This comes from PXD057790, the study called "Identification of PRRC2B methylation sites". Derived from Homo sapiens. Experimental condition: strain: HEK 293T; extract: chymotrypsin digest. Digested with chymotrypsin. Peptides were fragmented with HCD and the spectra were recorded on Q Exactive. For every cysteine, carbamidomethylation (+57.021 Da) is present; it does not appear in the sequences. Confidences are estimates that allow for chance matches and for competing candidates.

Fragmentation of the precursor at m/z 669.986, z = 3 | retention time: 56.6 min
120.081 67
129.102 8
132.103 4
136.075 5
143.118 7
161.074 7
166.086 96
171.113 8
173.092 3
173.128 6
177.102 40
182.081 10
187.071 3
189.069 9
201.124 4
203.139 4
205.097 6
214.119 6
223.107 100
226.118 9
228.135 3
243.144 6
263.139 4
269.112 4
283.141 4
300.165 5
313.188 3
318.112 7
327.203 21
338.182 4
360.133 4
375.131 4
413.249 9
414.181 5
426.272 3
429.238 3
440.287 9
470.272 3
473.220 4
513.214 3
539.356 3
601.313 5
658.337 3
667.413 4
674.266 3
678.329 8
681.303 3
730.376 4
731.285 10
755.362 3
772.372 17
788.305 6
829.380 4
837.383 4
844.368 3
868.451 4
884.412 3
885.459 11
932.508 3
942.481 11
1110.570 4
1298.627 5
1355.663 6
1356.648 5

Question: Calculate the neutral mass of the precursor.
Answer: It comes to 2006.936 Da, via (m/z − 1.00728) × 3.

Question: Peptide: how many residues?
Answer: A total of 21 residues.

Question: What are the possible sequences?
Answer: NKGIGMGNIGPAGMGMEGIGF
Match probability: 0.99

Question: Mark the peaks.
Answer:
120.08	imm. F
143.12	int GI-28
161.07	int GM-28
166.09	y1
171.11	int GI
187.07	int EG
189.07	int GM
205.10	y2-18
223.11	y2
226.12	b2-17
228.14	int NI
243.14	b2
283.14	b3-17
300.17	b3
318.11	int GME
360.13	int GMGN
375.13	int GMEG
413.25	b4
414.18	int PAGMG
470.27	b5
601.31	b6
658.34	b7
678.33	b15^2
772.37	b8
884.41	b19-18^2
885.46	b9
942.48	b10
1110.57	b12
1298.63	b14
1355.66	b15

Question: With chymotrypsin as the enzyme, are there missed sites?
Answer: Missed sites: 0.

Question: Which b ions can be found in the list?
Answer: b2, b3, b4, b5, b6, b7, b8, b9, b10, b12, b14 and b15.

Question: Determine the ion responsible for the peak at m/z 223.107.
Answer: The peak at m/z 223.107 is the ion y2, which here means the last 2 residues (GF), charge 1+.

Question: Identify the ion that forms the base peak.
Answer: What appears at m/z 223.107 is y2, namely the last 2 residues (GF), charge 1+.